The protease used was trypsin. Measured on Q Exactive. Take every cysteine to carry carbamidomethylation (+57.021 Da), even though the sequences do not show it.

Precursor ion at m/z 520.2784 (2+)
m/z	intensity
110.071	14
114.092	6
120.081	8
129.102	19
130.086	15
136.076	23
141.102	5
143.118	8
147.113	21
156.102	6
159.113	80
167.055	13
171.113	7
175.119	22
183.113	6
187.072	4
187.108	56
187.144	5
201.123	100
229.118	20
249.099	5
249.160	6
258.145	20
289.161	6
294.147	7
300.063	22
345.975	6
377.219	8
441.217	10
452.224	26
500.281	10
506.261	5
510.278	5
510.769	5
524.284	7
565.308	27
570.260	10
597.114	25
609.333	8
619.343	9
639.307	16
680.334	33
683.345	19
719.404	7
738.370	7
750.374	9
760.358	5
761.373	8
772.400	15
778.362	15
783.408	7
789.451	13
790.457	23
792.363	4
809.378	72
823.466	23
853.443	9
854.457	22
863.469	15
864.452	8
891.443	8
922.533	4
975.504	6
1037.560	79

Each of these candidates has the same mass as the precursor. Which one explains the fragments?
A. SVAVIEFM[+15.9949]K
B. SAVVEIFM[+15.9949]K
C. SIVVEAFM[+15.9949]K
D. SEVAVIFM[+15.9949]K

A

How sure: 0.99
Peak identities: imm F 120.081, y1-H2O 129.102, y1-NH3 130.086, y1 147.113, a2 159.113, b2 187.108, b3 258.145, y2 294.147, y3-CH4SO 377.219, y3 441.217, y4-CH4SO 506.261, y4 570.260, y5-CH4SO 619.343, y5 683.345, y7-CH4SO 789.451, y7 853.443
Probable second peptide in the scan: DIEDIYNR/2 at m/z 519.25, with y1 175.119, b2 229.118, y2 289.161, y3 452.224, y4 565.308, y5 680.334, y6 809.378